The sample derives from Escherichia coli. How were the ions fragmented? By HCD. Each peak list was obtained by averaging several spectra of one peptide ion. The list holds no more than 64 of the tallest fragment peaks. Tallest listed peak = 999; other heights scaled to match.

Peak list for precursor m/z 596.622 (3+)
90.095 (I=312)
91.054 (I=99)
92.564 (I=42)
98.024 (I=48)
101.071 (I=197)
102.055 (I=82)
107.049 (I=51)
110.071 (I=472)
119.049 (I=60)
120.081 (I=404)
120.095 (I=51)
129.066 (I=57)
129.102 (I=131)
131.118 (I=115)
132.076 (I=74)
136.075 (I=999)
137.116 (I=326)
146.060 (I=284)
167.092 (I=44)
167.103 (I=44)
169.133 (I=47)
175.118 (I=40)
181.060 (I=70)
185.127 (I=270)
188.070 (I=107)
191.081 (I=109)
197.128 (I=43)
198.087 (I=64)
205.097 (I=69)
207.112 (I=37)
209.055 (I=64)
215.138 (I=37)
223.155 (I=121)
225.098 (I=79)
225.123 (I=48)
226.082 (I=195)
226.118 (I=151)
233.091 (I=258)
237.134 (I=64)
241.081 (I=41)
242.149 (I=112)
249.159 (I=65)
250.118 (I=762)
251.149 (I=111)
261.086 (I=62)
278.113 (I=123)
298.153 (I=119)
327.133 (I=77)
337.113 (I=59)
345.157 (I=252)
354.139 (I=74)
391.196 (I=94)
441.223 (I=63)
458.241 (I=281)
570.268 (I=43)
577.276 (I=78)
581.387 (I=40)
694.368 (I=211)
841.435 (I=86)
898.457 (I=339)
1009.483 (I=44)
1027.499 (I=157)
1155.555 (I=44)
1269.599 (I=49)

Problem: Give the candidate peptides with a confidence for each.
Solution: NYLQNQEGFVHIC[Carbamidomethyl]R[Label:13C(6)15N(4)], 0.99

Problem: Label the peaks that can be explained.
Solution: 101.071 immonium Q | 102.055 immonium E | 110.071 immonium H | 120.081 immonium F | 136.075 immonium Y | 185.127 y1 | 205.097 int. GF | 223.155 int. HI-CO | 237.134 int. VH | 242.149 int. LQ | 250.118 a2 | 251.149 int. HI | 261.086 b2-NH3 | 278.113 b2 | 298.153 y4(2+) | 345.157 y2 | 391.196 b3 | 441.223 int. GFVH | 458.241 y3 | 694.368 y5 | 841.435 y6 | 898.457 y7 | 1009.483 y8-H2O | 1027.499 y8 | 1155.555 y9 | 1269.599 y10

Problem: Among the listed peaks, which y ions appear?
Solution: y1, y2, y3, y4, y5, y6, y7, y8, y9 and y10.

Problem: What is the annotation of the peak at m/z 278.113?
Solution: m/z 278.113 is labelled b2, which refers to the first 2 residues (NY), charge 1+.

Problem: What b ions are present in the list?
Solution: b2 and b3.

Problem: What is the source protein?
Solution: Homoserine kinase (thrB, P00547), residues 286 to 299.